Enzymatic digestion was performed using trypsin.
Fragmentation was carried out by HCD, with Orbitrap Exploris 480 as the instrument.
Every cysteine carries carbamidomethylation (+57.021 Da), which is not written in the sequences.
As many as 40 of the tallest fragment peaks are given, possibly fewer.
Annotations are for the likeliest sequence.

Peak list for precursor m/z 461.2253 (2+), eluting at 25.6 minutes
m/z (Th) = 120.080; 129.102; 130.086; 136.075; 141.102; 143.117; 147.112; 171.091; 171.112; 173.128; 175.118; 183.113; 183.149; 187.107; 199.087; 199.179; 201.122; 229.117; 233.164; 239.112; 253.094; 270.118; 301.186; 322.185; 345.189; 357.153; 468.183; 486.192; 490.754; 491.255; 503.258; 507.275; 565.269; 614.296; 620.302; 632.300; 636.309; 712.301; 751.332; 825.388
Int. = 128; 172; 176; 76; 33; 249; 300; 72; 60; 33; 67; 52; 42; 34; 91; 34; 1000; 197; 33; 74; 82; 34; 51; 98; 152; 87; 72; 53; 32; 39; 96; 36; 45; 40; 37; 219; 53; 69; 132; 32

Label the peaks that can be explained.
mz,ion
175.118,y1 +R
322.185,y2 +F
565.269,y4 +QD
636.309,y5 +A
751.332,y6 +D
171.112,b2 +GL
143.117,a2
120.080,imm(F)

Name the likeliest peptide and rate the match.
1. GLDAQDFR [99%]

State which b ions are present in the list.
b2.

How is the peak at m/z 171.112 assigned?
The annotation at m/z 171.112 is b2, which stands for the first 2 residues (GL), charge 1+.

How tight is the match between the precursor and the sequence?
Theoretical m/z 461.2249; mass error +0.9 ppm.

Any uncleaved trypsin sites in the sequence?
Missed sites: 0.